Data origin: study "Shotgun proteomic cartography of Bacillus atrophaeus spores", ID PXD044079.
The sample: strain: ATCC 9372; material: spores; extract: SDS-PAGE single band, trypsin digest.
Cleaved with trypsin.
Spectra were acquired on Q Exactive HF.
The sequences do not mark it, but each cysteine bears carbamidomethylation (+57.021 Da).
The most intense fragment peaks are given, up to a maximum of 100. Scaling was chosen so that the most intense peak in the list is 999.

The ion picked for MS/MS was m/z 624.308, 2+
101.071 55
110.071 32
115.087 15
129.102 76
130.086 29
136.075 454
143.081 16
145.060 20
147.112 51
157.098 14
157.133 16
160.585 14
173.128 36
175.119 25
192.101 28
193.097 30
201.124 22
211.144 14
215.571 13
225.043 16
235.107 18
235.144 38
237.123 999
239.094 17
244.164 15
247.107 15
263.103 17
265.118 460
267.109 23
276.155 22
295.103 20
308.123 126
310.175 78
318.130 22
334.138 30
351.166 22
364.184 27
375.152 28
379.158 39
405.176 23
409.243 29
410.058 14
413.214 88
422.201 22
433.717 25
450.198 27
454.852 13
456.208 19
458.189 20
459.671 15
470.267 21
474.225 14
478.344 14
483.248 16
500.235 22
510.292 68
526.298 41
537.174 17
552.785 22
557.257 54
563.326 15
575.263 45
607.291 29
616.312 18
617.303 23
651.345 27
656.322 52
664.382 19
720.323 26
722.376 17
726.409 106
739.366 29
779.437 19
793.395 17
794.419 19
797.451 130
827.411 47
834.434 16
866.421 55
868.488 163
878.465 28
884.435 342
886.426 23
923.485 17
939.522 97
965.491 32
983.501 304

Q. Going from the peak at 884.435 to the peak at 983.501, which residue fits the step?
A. The two peaks differ by 99.066; this matches valine (V), residue mass 99.068.

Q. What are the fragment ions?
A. 147.112 y1+ +K, 310.175 y2+ +Y, 409.243 y3+ +V, 510.292 y4+ +T, 827.411 y7+ +TTD, 884.435 y8+ +G, 983.501 y9+ +V, 265.118 b2+ +TY, 364.184 b3+ +V, 129.102 y1-H2O+, 130.086 y1-NH3+, 866.421 y8-H2O+, 433.717 y8-H2O++, 965.491 y9-H2O+, 483.248 y9-H2O++, 247.107 b2-H2O+, 720.323 b7-H2O+, 237.123 a2+, 157.098 internal VG, 173.128 internal TV-CO, 201.124 internal TV, 318.130 internal TTD, 375.152 internal GTTD, 136.075 Imm-Y

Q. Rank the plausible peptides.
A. TYVGTTDTVYK (fairly high, 90%)

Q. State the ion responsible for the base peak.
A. The peak at m/z 237.123 belongs to a2+, i.e. the first 2 residues (TY), charge 1+, minus CO.

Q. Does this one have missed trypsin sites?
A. Count: 0.

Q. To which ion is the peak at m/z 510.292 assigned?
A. m/z 510.292 is due to y4+, that is, the last 4 residues (TVYK), charge 1+.

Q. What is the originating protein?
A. Glycerol-3-phosphate dehydrogenase (BATR1942_02250, A0ABM5LUL1), residues 290 to 300.